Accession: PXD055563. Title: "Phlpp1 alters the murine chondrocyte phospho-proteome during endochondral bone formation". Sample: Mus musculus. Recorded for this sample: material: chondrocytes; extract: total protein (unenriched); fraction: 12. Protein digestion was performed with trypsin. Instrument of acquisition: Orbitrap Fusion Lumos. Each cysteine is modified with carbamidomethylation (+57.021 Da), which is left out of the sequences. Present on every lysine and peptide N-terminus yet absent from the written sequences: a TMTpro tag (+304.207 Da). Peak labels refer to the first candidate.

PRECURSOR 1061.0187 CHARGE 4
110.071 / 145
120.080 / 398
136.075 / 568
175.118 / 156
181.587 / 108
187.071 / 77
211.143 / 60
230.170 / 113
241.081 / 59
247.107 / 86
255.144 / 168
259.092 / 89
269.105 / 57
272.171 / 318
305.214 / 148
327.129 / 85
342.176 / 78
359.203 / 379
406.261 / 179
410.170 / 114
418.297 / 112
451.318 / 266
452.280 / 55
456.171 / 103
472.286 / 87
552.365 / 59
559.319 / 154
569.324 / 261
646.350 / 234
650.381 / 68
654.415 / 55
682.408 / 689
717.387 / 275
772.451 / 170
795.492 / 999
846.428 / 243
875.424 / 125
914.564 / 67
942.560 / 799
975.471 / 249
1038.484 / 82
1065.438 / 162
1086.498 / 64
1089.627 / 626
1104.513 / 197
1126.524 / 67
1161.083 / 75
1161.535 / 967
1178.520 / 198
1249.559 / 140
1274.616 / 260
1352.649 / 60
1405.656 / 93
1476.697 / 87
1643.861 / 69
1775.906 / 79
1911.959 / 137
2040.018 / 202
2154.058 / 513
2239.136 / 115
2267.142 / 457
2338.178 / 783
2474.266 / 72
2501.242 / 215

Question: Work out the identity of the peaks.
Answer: 110.07 imm. H; 120.08 imm. F; 136.08 imm. Y; 175.12 y1; 187.07 internal GE; 241.08 internal EE-H2O; 255.14 y2-NH3; 259.09 internal EE; 269.11 internal MH; 272.17 y2; 305.21 whole tag; 327.13 internal PND; 342.18 y3-NH3; 359.20 y3; 406.26 b1; 456.17 internal PNDE; 472.29 y4; 559.32 y5; 569.32 b2; 646.35 y6; 654.42 a3; 682.41 b3; 717.39 y7; 795.49 b4; 846.43 y8; 914.56 a5; 942.56 b5; 975.47 y9; 1086.50 y10-H2O; 1089.63 b6; 1104.51 y10; 1161.08 b17-NH3++; 1161.54 y11; 1274.62 y12; 1405.66 y13; 1476.70 y14; 1643.86 b11; 1911.96 b13; 2040.02 b14; 2154.06 b15; 2239.14 a16; 2267.14 b16; 2338.18 b17; 2501.24 b18

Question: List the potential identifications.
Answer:
  TYLLFFPNDEVMHQNLAYYTAMLGEEEASSISPR | almost certain
Looks chimeric with: FMYEYSINYGQAPLTLLVGYTK [z=3] - 451.32 y1; 552.37 y2; 772.45 y4; 875.42 b4; 1038.48 b5; 1352.65 b8